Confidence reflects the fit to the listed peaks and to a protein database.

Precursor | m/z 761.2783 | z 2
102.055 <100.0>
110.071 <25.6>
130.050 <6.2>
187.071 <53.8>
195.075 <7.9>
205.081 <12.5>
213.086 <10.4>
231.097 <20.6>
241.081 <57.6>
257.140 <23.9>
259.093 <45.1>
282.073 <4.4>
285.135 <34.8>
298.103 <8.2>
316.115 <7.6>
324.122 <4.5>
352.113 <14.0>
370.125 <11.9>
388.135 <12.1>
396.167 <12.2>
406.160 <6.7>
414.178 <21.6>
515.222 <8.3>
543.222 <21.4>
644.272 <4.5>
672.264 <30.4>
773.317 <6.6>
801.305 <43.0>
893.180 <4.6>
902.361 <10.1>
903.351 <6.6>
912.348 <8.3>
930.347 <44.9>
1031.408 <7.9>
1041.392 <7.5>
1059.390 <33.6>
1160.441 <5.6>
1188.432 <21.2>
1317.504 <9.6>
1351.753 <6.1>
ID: HFEEEEEEEEEG
Certainty: 0.99
Alternative assignments: none in contention
Molecular formula: C62H84N14O31; Calculated monoisotopic mass: 1520.5427 Da; Intensity explained: 84%; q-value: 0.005; Species: Homo sapiens; Observed mass: 1520.542 Da
Peak assignments:
102.055 <100.0> [imm E]
110.071 <25.6> [imm H]
130.050 <6.2> [n/a]
187.071 <53.8> [y2-18]
195.075 <7.9> [n/a]
205.081 <12.5> [y2]
213.086 <10.4> [n/a]
231.097 <20.6> [internal EE-28]
241.081 <57.6> [internal EE-18]
257.140 <23.9> [a2]
259.093 <45.1> [internal EE]
282.073 <4.4> [n/a]
285.135 <34.8> [b2]
298.103 <8.2> [n/a]
316.115 <7.6> [y3-18]
324.122 <4.5> [n/a]
352.113 <14.0> [n/a]
370.125 <11.9> [internal EEE-18]
388.135 <12.1> [internal EEE]
396.167 <12.2> [b3-18]
406.160 <6.7> [internal FEE]
414.178 <21.6> [b3]
515.222 <8.3> [a4]
543.222 <21.4> [b4]
644.272 <4.5> [n/a]
672.264 <30.4> [b5]
773.317 <6.6> [n/a]
801.305 <43.0> [b6]
893.180 <4.6> [n/a]
902.361 <10.1> [n/a]
903.351 <6.6> [n/a]
912.348 <8.3> [n/a]
930.347 <44.9> [b7]
1031.408 <7.9> [n/a]
1041.392 <7.5> [n/a]
1059.390 <33.6> [b8]
1160.441 <5.6> [a9]
1188.432 <21.2> [b9]
1317.504 <9.6> [n/a]
1351.753 <6.1> [n/a]

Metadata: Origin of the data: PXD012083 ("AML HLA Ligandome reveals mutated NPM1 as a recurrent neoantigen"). Sample from Homo sapiens. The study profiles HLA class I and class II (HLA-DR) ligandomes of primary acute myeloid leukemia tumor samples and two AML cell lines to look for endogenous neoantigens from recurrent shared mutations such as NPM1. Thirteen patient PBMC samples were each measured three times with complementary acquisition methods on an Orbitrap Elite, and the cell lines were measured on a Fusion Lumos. Protease treatment was omitted before the peptides were measured. Fragmentation technique: HCD.